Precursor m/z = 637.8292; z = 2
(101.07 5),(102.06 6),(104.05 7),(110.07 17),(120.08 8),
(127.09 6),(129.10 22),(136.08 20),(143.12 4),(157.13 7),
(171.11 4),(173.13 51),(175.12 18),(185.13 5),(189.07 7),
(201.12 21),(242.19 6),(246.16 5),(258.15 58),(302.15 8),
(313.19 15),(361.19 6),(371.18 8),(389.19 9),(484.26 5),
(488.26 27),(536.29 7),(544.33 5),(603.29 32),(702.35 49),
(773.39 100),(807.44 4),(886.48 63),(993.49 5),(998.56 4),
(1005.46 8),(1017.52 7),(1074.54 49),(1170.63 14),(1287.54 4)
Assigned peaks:
- Imm-Q, 101.07
- Imm-M, 104.05
- internal LG-CO, 143.12
- internal LA-CO, 157.13
- internal LG, 171.11
- a2+, 173.13
- y1+, 175.12
- internal LA, 185.13
- internal GM, 189.07
- b2+, 201.12
- y2+, 246.16
- b3+, 258.15
- internal LGM, 302.15
- a4+, 361.19
- b4-H2O+, 371.18
- b4+, 389.19
- b5-H2O+, 484.26
- y4+, 488.26
- y5+, 603.29
- y6+, 702.35
- y7+, 773.39
- y8+, 886.48
- y9+, 1017.52
- y10+, 1074.54
Top candidate: SLGMLAVDNQAR (confidence 0.99)
Modified residues: none
Explained intensity: 79%
Backbone bonds with an ion: 9 of 11
Precursor neutral mass: 1273.644 Da
Stretches of unproven order: S1-L2, N9-Q10

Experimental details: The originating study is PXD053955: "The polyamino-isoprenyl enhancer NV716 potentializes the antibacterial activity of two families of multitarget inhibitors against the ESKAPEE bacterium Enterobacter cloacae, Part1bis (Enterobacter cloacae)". The biological material was derived from Enterobacter cloacae. Sample details: strain: ATCC 23355; material: cell lysate; extract: streptavidin enrichment of click-labelled proteins. Digestion of the proteins employed trypsin. Spectra from Q Exactive Plus. These are deconvoluted peaks, so an ion of higher charge, the precursor included, can appear at its 1+ m/z.